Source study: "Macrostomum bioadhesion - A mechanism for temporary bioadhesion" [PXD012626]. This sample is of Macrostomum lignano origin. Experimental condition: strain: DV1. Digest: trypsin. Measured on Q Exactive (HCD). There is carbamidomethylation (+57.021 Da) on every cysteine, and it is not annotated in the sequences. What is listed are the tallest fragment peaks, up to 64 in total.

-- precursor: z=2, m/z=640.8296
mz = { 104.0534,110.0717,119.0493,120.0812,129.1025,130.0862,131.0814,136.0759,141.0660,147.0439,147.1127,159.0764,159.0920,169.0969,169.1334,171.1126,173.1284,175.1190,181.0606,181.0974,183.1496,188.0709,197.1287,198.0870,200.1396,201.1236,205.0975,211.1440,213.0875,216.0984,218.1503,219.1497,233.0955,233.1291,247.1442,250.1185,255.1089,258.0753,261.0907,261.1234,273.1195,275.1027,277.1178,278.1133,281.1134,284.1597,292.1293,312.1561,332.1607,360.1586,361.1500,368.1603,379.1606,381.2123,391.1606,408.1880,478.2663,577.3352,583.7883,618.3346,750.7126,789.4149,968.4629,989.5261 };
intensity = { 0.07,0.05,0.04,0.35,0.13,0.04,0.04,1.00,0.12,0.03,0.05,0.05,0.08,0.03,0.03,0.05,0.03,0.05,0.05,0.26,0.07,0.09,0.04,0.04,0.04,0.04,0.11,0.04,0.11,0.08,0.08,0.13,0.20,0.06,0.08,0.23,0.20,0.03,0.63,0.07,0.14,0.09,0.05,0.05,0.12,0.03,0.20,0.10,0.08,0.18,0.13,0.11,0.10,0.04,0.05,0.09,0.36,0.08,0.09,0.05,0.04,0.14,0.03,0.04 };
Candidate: YQSLPDVPYAK
Confidence in the match: 99%
Theoretical neutral mass: 1279.6449 Da
Precursor mass error: -0.2 ppm
Explained intensity: 37%
Precursor neutral mass: 1279.645 Da
Specificity: one end was not made by the enzyme
Ion assignments: y1-H2O (129.1025), y1-NH3 (130.0862), imm Y (136.0759), y1 (147.1127), y2-H2O (200.1396), y2-NH3 (201.1236), y2 (218.1503), b2-NH3 (275.1027), b2 (292.1293), internal-PDV (312.1561), internal-PYA (332.1607), b3-H2O (361.1500), b3 (379.1606), y3 (381.2123), y4 (478.2663), y5 (577.3352), y7 (789.4149), y9 (989.5261)